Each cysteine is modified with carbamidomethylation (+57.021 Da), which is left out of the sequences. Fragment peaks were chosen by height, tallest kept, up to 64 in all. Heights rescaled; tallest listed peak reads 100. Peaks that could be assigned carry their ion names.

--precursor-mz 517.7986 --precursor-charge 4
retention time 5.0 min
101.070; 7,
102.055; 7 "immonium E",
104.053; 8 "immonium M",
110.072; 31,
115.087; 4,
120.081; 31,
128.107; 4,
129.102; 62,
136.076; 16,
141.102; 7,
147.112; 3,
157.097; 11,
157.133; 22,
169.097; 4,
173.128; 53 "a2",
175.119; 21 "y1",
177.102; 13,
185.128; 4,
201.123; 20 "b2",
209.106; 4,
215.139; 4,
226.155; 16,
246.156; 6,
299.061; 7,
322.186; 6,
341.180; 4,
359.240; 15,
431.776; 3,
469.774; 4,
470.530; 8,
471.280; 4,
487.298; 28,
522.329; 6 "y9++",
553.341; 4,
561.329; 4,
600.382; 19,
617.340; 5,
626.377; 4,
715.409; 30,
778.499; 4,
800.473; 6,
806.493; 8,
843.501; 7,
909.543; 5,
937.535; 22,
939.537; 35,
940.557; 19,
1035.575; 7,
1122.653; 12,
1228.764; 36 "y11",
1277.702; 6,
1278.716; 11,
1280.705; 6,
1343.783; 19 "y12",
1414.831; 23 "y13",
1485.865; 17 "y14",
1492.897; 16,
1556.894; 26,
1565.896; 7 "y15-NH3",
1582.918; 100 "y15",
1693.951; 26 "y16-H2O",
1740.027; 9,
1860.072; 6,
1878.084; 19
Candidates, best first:
#1 TVGVEPAADGKGVVVVMKRR (prob. 90%)
Elemental formula: C89H158N28O26S | Theoretical neutral mass: 2067.1623 Da | Share of listed intensity explained: 36% | Cleavages seen: 8 of 19 | Neutral mass: 2067.165 Da

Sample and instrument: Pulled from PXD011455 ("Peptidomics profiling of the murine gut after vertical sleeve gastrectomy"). The specimen is from Mus musculus. Sample conditions: extract: 80% acetonitrile supernatant, HLB solid phase extraction, reduced and alkylated peptides. The samples were not digested with a protease. Acquired on Q Exactive.